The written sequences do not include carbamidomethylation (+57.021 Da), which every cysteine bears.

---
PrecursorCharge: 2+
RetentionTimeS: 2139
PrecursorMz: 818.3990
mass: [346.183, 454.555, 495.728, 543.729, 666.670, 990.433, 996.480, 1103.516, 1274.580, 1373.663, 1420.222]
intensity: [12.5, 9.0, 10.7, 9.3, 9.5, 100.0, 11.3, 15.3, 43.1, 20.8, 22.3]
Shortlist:
  VYVGNLPW[+31.9898]DVDNGR (35%)
Explained peaks: 990.433 -> y8 | 1274.580 -> y11 | 1103.516 -> y9 | 346.183 -> y3

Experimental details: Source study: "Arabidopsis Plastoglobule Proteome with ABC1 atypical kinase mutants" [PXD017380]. The sample was sourced from Arabidopsis thaliana. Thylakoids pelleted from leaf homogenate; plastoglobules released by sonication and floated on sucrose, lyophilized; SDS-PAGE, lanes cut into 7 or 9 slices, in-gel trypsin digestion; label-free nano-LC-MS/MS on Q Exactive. Experimental condition: strain: Col-0; time: 2.5 weeks growth; medium: soil, 16 hour photoperiod. Proteins were proteolysed with trypsin. Mass spectrometer used: Q Exactive.